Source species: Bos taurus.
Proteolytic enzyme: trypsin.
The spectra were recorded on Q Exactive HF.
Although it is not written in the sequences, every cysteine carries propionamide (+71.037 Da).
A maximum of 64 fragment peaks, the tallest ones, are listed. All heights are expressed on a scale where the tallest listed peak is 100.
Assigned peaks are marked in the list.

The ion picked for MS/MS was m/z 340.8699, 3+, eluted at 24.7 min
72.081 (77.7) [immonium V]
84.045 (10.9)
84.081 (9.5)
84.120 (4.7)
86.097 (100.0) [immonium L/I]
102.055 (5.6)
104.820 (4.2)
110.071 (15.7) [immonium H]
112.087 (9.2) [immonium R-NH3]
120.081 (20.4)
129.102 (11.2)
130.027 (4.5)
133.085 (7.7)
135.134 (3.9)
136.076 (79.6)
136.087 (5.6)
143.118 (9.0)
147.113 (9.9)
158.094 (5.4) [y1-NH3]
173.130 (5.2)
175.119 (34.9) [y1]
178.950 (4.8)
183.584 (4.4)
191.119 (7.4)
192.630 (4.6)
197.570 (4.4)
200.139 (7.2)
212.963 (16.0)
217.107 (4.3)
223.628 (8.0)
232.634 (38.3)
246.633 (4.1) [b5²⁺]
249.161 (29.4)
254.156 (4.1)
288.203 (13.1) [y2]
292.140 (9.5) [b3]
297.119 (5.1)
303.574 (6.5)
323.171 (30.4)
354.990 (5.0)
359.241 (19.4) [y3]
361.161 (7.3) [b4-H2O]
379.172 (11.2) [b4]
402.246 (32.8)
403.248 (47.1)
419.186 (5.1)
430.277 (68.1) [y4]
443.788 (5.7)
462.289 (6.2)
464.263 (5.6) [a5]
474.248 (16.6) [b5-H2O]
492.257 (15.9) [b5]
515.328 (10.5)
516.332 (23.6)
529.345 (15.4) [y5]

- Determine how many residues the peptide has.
  10 residues.

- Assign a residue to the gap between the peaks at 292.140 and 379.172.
  Measured gap 87.032 versus residue mass 87.032: a match to serine (S).

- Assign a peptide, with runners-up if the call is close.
  PGHSLVAAIR, secure, 99%

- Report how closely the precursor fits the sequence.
  By calculation the m/z is 340.8698, which means an error of +0.3 ppm.

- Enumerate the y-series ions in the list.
  y1, y2, y3, y4 and y5.

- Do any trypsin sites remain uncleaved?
  Missed sites: 0.

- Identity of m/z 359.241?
  What appears at m/z 359.241 is y3, namely the last 3 residues (AIR), charge 1+.